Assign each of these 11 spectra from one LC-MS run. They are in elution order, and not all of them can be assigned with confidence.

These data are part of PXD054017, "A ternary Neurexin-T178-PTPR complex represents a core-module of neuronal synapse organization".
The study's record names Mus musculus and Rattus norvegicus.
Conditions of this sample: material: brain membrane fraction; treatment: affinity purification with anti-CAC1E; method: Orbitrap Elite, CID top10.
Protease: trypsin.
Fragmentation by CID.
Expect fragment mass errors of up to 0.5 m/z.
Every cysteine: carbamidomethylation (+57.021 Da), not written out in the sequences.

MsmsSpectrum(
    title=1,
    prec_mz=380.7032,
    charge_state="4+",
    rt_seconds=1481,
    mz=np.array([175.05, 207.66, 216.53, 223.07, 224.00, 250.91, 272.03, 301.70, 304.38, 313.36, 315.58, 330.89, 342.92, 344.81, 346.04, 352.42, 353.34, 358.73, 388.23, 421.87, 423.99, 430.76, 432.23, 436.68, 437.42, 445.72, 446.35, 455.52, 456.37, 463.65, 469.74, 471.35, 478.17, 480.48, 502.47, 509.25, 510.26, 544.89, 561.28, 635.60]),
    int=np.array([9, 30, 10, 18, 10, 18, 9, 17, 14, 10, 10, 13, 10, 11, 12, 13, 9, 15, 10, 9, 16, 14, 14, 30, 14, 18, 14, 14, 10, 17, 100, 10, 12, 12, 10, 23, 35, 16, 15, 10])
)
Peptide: LHHELETVEEKR
Estimated probability: 0.99
Competing matches: none
Mods: none | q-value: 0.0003 | Stretches of unproven order: E6-T7, E10-K11
Annotated peaks: 175.05 = y1, 223.07 = a2, 388.23 = b3, 430.76 = b7++, 432.23 = y3, 445.72 = y7++, 469.74 = y11+++, 480.48 = b8++, 502.47 = y8++, 544.89 = b9++, 561.28 = y4, 635.60 = y10++

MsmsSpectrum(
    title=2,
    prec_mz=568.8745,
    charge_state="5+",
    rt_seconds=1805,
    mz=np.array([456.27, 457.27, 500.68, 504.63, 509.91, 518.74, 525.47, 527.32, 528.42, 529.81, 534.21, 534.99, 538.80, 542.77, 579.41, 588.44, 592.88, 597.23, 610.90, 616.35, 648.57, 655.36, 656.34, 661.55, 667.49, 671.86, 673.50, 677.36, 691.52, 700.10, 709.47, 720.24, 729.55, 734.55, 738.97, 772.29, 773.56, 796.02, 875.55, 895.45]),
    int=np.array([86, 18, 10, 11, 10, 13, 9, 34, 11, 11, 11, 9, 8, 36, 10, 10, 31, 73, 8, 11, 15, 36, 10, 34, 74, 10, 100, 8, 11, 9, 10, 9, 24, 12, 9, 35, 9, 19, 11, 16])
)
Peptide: GGGPSPTSGAPSPSHHSSSGGSSGPAQAPALR
Estimated probability: 0.60
Competing matches: something unlisted, probability 0.40
Annotated peaks: 456.27 = y4, 457.27 = y4 M+1, 527.32 = y5, 528.42 = y5 M+1, 655.36 = y6, 656.34 = y6 M+1, 673.50 = b24+++, 772.29 = b27+++

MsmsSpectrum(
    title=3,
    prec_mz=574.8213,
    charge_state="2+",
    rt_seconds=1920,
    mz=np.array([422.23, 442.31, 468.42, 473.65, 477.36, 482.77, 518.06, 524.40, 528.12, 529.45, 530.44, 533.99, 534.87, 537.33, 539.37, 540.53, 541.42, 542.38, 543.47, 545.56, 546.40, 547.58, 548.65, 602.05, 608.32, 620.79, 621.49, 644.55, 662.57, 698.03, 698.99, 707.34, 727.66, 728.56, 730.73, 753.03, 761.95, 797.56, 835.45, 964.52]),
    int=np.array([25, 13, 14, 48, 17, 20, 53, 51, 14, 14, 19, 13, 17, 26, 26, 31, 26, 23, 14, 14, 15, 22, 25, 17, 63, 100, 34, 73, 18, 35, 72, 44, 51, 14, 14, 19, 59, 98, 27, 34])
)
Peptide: IAEQVADFKK
Estimated probability: 0.99
Competing matches: none
Mods: none | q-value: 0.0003 | Stretches of unproven order: I1-A2, F8-K10
Annotated peaks: 422.23 = y3, 442.31 = b4, 482.77 = y8++, 537.33 = y4, 608.32 = y5, 707.34 = y6, 835.45 = y7, 964.52 = y8

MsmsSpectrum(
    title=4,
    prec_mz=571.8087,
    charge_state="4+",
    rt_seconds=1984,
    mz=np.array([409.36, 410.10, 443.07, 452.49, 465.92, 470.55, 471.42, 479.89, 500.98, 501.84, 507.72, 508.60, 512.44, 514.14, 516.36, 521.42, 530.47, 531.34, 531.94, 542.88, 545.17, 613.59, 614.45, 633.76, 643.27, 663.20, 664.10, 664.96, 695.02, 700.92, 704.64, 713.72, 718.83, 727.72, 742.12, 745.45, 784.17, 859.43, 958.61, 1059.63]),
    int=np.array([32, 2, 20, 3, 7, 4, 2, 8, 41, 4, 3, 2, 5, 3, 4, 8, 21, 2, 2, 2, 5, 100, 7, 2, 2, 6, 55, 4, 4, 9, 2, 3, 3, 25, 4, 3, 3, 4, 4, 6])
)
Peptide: ALKESSEGGVTPQPPPRPPSPR
Estimated probability: 0.90
Competing matches: none
Mods: none | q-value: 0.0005 | Species: Mus musculus | Stretches of unproven order: A1-L2, K3-E7, P12-Q13, P14-R22
Annotated peaks: 409.36 = y11+++, 443.07 = y12+++, 500.98 = y9++, 512.44 = b5-NH3, 521.42 = b11-H2O++, 530.47 = b11++, 613.59 = y11++, 664.10 = y12++, 700.92 = y20+++, 713.72 = y13++, 742.12 = y14++, 745.45 = b7, 859.43 = b9, 958.61 = b10, 1059.63 = b11

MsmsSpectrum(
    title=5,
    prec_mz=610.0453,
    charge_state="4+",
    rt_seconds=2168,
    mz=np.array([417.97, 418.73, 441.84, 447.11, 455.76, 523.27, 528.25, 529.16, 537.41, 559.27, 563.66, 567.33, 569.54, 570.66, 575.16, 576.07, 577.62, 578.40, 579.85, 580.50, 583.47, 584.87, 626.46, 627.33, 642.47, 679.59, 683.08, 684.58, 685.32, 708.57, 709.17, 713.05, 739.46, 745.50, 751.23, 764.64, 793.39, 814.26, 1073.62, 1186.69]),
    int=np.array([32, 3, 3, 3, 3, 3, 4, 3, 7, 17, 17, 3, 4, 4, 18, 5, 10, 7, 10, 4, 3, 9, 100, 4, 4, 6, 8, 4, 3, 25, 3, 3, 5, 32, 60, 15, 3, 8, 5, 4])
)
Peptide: SVQSSNHGIYLPPDTQEHAGSGR
Estimated probability: 0.90
Competing matches: none
Mods: none | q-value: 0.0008 | Stretches of unproven order: S1-V2, S4-I9, P13-H18, A19-R23
Annotated peaks: 417.97 = y12+++, 447.11 = y5, 537.41 = b10++, 567.33 = y6-NH3, 575.16 = a6, 577.62 = y11++, 584.87 = b11-H2O++, 626.46 = y12++, 642.47 = b12++, 683.08 = y13++, 708.57 = y20+++, 751.23 = y21+++, 764.64 = y14++, 1073.62 = b10, 1186.69 = b11

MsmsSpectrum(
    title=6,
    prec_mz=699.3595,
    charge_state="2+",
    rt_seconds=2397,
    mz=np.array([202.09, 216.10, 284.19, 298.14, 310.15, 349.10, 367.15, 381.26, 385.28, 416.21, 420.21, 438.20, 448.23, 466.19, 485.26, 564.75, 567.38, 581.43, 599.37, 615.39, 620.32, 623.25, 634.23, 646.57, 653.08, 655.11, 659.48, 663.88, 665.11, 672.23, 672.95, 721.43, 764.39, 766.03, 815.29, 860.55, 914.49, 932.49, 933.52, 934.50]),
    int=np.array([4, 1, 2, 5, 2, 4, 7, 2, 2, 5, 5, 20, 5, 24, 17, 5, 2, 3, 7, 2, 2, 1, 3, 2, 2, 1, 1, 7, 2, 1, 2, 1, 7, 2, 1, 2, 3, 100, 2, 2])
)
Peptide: (-17.03)-QGTPVPASGPAAAYK
Estimated probability: 0.99
Competing matches: none
Mods: cyclisation to pyroglutamate on the N-terminus | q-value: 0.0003 | Stretches of unproven order: Q1-T3, P6-A7, S8-G9, P10-A12, Y14-K15
Annotated peaks: 310.15 = y2, 349.10 = b4-H2O, 367.15 = b4, 381.26 = y3, 438.20 = a5, 448.23 = b5-H2O, 466.19 = b5, 564.75 = y12++, 620.32 = y6, 634.23 = b7, 764.39 = y8, 914.49 = y10-H2O, 932.49 = y10, 933.52 = y10 M+1

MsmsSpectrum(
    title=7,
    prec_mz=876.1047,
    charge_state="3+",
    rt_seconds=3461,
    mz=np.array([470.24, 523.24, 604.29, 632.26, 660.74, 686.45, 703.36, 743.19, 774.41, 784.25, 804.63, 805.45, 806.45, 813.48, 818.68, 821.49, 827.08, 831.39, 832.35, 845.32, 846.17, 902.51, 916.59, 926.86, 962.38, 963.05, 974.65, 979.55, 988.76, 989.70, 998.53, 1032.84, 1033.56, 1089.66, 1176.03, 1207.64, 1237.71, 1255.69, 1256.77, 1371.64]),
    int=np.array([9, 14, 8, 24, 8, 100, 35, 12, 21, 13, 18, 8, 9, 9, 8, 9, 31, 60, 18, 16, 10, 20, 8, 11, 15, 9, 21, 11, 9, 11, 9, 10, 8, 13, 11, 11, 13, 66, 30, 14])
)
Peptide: YIPGANLGTSPALPGDEAAGAADLDNR
Estimated probability: 0.90
Competing matches: none
Mods: none | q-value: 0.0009 | Species: Mus musculus | Stretches of unproven order: Y1-I2, P3-S10, P11-A12, P14-A18, D23-R27
Annotated peaks: 632.26 = y5, 686.45 = y14++, 703.36 = y6, 743.19 = y15++, 774.41 = y7, 813.48 = y8-H2O, 827.08 = y17++, 831.39 = y8, 832.35 = y8 M+1, 902.51 = y9, 926.86 = b20++, 962.38 = b21++, 974.65 = b10, 1089.66 = y23-H2O++, 1176.03 = y25++, 1237.71 = b13-H2O, 1255.69 = b13, 1256.77 = b13 M+1, 1371.64 = y14

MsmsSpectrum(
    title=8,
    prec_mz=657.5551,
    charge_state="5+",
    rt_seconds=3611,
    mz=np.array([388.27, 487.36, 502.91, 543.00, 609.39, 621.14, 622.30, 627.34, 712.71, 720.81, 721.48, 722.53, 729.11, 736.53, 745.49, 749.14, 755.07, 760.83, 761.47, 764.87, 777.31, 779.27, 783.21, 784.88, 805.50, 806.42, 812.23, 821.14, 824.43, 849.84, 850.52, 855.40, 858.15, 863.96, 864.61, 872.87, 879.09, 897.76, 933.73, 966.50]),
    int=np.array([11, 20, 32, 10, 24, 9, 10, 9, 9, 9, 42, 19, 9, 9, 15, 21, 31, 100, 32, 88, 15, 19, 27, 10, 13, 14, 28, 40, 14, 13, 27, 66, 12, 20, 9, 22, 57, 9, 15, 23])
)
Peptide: DIKPQLELIEDEEKLKETQPGEAYVIQK
Estimated probability: 0.90
Competing matches: none
Mods: none | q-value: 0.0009 | Species: Mus musculus | Stretches of unproven order: D1-E7, L8-L15, K16-Q19, P20-G21, I26-K28
Annotated peaks: 388.27 = y3, 487.36 = y4, 502.91 = y9++, 721.48 = y6, 722.53 = y6 M+1, 760.83 = b19+++, 821.14 = y21+++, 824.43 = b7, 850.52 = y7, 855.40 = b22+++, 879.09 = b23+++, 897.76 = b15++

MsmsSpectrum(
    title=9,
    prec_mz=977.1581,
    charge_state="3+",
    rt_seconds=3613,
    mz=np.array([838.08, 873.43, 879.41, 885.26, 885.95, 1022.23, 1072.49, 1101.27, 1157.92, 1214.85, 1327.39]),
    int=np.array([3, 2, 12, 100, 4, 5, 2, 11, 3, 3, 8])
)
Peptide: YIPGANLGTSPALPGDEAAGAADLDNRFR
Estimated probability: 0.90
Competing matches: none
Mods: none | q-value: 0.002 | Species: Mus musculus | Stretches of unproven order: Y1-I2, P3-A5, G8-T9, S10-L13, P14-R29
Annotated peaks: 838.08 = y16++, 879.41 = y27-H2O+++, 885.26 = y27+++, 1022.23 = y20++, 1101.27 = y22++, 1157.92 = y23++, 1214.85 = y24++, 1327.39 = y27++

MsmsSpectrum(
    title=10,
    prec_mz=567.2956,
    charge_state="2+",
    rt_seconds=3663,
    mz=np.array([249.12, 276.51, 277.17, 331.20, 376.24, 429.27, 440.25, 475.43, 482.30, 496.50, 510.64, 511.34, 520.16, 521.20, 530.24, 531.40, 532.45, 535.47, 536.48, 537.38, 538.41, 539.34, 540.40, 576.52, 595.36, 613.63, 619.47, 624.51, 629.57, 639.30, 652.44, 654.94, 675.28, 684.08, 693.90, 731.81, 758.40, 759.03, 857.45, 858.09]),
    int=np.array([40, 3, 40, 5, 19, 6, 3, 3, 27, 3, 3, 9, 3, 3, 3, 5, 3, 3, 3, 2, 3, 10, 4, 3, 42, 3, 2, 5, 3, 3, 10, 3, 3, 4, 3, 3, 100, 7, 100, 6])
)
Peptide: YLVYICFR
Estimated probability: 0.99
Competing matches: none
Mods: only the fixed ones | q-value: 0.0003 | Species: Mus musculus | Stretches of unproven order: Y1-L2, C6-R8
Annotated peaks: 249.12 = a2, 277.17 = b2, 376.24 = b3, 429.27 = y6++, 482.30 = y3, 511.34 = a4, 539.34 = b4, 540.40 = b4 M+1, 595.36 = y4, 652.44 = b5, 758.40 = y5, 857.45 = y6

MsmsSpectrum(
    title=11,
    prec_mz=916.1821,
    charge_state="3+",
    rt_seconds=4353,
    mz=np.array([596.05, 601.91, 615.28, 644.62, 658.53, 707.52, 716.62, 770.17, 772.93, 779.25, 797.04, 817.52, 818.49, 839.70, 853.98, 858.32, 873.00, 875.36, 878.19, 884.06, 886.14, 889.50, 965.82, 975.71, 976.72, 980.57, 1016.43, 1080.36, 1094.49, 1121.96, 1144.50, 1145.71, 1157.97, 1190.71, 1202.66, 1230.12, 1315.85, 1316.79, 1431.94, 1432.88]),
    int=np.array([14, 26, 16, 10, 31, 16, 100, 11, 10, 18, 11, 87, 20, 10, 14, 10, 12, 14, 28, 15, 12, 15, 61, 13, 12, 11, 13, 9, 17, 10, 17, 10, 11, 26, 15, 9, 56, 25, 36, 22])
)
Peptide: VSPAPRPSSLPILPSGPLYPGLFDIR
Estimated probability: 0.45
Competing matches: VSPAPRPSSLPILPSGPIYPGLFDIR, probability 0.45
Leucine and isoleucine cannot be told apart here.
Annotated peaks, assuming the first: 596.05 = y10++, 601.91 = b12++, 658.53 = b13++, 716.62 = y13++, 770.17 = b16-H2O++, 772.93 = y14++, 779.25 = b16++, 817.52 = y7, 818.49 = y7 M+1, 878.19 = y16++, 884.06 = b18++, 965.82 = b19++, 980.57 = y8, 1190.71 = y10, 1202.66 = b12, 1230.12 = b24++, 1315.85 = b13, 1431.94 = y13, 1432.88 = y13 M+1